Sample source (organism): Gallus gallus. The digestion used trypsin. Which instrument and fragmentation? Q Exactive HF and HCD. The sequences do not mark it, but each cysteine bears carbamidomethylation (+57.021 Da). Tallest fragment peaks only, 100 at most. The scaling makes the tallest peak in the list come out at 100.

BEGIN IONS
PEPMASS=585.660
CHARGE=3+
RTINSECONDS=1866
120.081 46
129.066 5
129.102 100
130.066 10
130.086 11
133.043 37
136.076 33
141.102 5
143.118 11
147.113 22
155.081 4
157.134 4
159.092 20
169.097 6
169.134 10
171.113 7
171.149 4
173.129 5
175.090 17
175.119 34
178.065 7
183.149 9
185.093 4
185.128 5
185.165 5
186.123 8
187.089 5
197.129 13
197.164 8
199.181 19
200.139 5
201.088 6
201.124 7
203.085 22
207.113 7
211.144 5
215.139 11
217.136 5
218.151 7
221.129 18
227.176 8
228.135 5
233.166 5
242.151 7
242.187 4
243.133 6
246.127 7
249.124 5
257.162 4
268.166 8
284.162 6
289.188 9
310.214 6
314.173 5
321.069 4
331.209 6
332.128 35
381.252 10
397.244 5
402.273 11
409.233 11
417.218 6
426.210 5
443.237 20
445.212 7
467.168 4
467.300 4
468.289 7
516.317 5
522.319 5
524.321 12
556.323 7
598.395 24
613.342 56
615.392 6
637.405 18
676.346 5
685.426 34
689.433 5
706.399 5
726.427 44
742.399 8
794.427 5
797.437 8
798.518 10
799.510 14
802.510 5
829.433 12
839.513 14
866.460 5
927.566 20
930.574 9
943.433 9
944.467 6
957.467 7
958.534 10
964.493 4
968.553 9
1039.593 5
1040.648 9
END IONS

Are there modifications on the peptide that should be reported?
No, there is none to report.

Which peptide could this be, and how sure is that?
AGKPIGLCCISPVLAAK
Estimated probability: 0.99

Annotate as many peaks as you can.
120.081 -> b(3)-H2O^2+, 129.066 -> b(2), 129.102 -> y(1)-H2O, 130.086 -> y(1)-NH3, 133.043 -> immonium C(cam), 147.113 -> y(1), 169.097 -> b(4)-NH3^2+, 200.139 -> y(2)-H2O, 201.124 -> y(2)-NH3, 218.151 -> y(2), 257.162 -> b(3), 268.166 -> internal PIG, 284.162 -> internal SPV, 289.188 -> y(3), 310.214 -> internal PVL, 381.252 -> internal PIGL, 397.244 -> internal ISPV, 402.273 -> y(4), 467.300 -> b(5), 524.321 -> b(6), 598.395 -> y(6), 637.405 -> b(7), 685.426 -> y(7), 797.437 -> b(8), 798.518 -> y(8), 957.467 -> b(9), 958.534 -> y(9)

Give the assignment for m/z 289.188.
At m/z 289.188 the ion is y(3), which denotes the last 3 residues (AAK), charge 1+.

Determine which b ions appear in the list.
b2, b3, b5, b6, b7, b8 and b9.

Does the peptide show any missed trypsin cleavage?
None were missed.

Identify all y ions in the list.
y1, y2, y3, y4, y6, y7, y8 and y9.